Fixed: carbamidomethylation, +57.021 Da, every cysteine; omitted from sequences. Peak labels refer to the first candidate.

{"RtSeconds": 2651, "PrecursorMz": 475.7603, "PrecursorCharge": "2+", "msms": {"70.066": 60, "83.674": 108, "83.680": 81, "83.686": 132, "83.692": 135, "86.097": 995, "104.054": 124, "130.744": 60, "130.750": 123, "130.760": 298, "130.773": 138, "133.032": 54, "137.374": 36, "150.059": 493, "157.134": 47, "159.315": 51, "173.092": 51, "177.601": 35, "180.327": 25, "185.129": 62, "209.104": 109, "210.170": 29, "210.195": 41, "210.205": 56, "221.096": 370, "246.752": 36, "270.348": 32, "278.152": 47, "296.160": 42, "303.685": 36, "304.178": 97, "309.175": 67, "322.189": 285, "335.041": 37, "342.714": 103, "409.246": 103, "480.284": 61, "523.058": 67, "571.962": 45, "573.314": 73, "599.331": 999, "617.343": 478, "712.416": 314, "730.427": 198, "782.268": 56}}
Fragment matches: {"150.059": "y(1)", "221.096": "y(2)", "209.104": "b(2)", "322.189": "b(3)", "617.343": "b(6)", "309.175": "b(6)++", "730.427": "b(7)", "304.178": "b(3)-H2O", "599.331": "b(6)-H2O", "712.416": "b(7)-H2O", "157.134": "int AI-CO", "185.129": "int AI", "278.152": "int PPT-H2O", "296.160": "int PPT", "409.246": "int IPPT", "480.284": "int PPTLA", "70.066": "Imm-P", "86.097": "Imm-L/I", "104.054": "Imm-M"}
Peptide: HAIPPTLAM (confidence 0.99)
PTMs: none
Precursor error: +0.6 ppm
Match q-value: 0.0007
Protein match: CCR4-NOT transcription complex subunit 1 (CNOT1, A5YKK6)
Residues: 1624-1632
Observed mass: 949.506 Da
Residues the ladder does not order: H1-A2, P4-T6

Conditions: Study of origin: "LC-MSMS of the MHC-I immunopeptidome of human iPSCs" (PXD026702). Species sampled: Homo sapiens. Sample conditions: strain: hiPSC22; material: cells; treatment: interferon gamma; dose: 40 ng/mL; time: 72 hours; extract: MHC class I immunoprecipitation (W6/32). Sample preparation did not include digestion with a protease. Data acquired on Q Exactive HF.